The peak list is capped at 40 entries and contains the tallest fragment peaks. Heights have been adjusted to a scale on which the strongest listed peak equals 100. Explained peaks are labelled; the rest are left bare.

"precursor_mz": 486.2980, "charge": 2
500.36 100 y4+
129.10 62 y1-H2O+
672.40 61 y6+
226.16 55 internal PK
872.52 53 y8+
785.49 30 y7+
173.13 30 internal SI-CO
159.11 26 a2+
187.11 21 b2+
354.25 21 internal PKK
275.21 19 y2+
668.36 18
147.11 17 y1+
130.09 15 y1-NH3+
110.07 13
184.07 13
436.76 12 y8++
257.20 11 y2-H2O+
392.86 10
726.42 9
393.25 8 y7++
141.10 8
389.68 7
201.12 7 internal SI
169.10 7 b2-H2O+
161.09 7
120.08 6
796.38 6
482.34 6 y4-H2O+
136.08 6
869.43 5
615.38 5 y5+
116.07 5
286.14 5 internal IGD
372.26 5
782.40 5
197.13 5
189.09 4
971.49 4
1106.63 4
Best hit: VSIGDPKKK
Match confidence: firm, 99%
Elemental formula: C43H78N12O13
Monoisotopic mass: 970.5811 Da
Precursor mass error: +0.3 ppm
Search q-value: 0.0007
Protein: Serine/threonine-protein kinase PAK 2 (PAK2, Q13177)
Protein's organism: Homo sapiens
Precursor neutral mass: 970.581 Da
Residues whose order the peaks leave open: P6-K7

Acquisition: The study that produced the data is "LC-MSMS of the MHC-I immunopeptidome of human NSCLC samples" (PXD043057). Sample from Homo sapiens. Sample conditions: material: lung tumor tissue; clinical group: non-small cell lung carcinoma; extract: MHC class I immunoprecipitation (W6/32), eluted peptides. Enzyme field: none; sample not digested. These spectra were measured on orbitrap.